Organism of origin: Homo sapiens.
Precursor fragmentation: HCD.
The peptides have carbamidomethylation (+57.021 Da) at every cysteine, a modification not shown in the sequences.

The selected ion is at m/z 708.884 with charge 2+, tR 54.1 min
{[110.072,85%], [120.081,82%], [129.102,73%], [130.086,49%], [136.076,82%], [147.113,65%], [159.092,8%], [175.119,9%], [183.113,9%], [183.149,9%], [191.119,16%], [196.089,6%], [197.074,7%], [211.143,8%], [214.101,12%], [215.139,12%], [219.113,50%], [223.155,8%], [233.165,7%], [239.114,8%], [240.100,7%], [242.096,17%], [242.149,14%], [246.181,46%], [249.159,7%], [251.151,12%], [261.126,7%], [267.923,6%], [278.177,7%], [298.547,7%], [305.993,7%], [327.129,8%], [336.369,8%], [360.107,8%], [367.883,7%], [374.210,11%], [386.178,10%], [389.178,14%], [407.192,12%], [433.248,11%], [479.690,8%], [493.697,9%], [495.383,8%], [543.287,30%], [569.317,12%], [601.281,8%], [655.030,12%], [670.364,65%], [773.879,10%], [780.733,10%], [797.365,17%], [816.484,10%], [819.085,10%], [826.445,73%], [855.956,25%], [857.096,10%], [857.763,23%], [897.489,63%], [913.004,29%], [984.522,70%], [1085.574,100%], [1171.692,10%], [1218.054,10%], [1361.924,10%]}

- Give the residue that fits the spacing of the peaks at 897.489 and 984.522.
  Gap: 87.033 | Match: serine (S) | Residue mass: 87.032

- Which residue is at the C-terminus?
  Arginine, written R.

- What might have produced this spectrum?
  FAITSAGVTHSVAR 99%

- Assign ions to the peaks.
  1085.574 = y11; 110.072 = immonium H; 120.081 = immonium F; 826.445 = y8; 984.522 = y10; 670.364 = y6; 897.489 = y9; 219.113 = b2; 543.287 = y11(2+); 191.119 = a2; 215.139 = int(IT); 569.317 = y5; 433.248 = b4; 175.119 = y1; 239.114 = int(TH)

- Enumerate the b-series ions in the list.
  b2 and b4.

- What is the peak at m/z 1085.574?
  The annotation at m/z 1085.574 is y11, which stands for the last 11 residues (TSAGVTHSVAR), charge 1+.